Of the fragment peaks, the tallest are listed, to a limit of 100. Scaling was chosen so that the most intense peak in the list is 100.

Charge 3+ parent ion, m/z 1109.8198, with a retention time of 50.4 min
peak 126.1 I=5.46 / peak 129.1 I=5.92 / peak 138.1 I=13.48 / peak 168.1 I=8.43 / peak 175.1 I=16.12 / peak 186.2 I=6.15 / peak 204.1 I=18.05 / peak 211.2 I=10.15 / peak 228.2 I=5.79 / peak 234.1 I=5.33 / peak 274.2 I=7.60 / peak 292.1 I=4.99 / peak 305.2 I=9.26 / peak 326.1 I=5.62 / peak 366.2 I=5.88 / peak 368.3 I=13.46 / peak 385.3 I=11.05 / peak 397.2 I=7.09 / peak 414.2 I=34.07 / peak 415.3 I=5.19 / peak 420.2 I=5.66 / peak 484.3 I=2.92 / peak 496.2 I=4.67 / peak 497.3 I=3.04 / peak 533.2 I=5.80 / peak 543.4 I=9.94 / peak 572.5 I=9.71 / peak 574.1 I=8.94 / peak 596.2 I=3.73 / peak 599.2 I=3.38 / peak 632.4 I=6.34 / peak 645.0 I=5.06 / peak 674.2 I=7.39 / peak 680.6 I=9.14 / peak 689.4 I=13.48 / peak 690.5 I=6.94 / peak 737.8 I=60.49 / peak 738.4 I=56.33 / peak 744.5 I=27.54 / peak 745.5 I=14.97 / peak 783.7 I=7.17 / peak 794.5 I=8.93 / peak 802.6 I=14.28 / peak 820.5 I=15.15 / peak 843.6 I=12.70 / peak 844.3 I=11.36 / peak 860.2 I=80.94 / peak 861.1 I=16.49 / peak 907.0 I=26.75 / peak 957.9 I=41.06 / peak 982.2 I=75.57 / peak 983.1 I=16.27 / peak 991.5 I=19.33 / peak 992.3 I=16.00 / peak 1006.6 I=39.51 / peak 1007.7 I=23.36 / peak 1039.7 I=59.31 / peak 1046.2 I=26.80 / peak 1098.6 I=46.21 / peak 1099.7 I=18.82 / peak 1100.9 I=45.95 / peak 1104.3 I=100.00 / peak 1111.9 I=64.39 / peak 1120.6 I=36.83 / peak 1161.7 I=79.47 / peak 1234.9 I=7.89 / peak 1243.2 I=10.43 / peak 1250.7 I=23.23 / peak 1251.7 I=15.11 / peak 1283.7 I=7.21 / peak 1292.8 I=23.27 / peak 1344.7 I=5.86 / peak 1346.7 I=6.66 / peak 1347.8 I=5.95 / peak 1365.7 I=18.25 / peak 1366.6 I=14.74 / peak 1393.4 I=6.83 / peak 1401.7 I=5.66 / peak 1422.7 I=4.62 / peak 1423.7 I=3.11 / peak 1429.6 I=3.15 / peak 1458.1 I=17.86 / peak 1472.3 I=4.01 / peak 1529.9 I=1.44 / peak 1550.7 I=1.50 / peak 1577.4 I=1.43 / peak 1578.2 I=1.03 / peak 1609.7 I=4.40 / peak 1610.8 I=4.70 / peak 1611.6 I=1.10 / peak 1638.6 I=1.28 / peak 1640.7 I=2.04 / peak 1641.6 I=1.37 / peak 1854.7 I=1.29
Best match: ARADEATAGGSRSEDEDEDDEDYVPYVPLR, very strong
Chemical formula: C137H207N39O58 | Precursor error: -2.1 ppm | Explained intensity: 49% | Bonds covered: 16 of 29 | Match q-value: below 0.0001 | Protein match: Probable ATP-dependent RNA helicase DDX41 (Ddx41, Q91VN6) | Location: 11-40 | Observed mass: 3326.438 Da | Stretches of unproven order: A1-R2, A3-D4, A6-R12, S13-E14, E18-D19, E21-D22, P25-Y26, P28-L29
Peak labels:
- y1, 175.1
- y3, 385.3
- y4, 484.3
- y6, 744.5
- y7, 843.6
- y8, 1006.6
- y10, 1250.7
- y11, 1365.7
- y13, 1609.7
- y25++, 1393.4
- y26++, 1458.1
- b2, 228.2
- b4, 414.2
- b5, 543.4
- b12++, 572.5
- b14++, 680.6
- b15++, 737.8
- b16++, 802.6
- b17++, 860.2
- b19++, 982.2
- b20++, 1039.7
- b22++, 1161.7
- b24++, 1292.8
- b26++, 1422.7
- b27++, 1472.3
- y3-NH3, 368.3
- b2-NH3, 211.2
- b4-NH3, 397.2
- b24-H2O++, 1283.7
- y21++ or b23++, 1243.2
- b4 iso1, 415.3
- y6 iso1, 745.5
- y8 iso1, 1007.7
- y10 iso1, 1251.7
- y11 iso1, 1366.6
- y13 iso1, 1610.8

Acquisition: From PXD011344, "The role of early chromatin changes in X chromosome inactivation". The specimen is from Mus musculus. Experimental condition: strain: TX1072 female embryonic stem cell line or derived clone; material: embryonic stem cell nuclear extract; extract: anti-FLAG immunoprecipitation, on-bead digest. Proteolytic enzyme: trypsin. The fragmentation method was HCD, and the measurements were made on Orbitrap Fusion. Fragment m/z values are accurate only to about 0.5.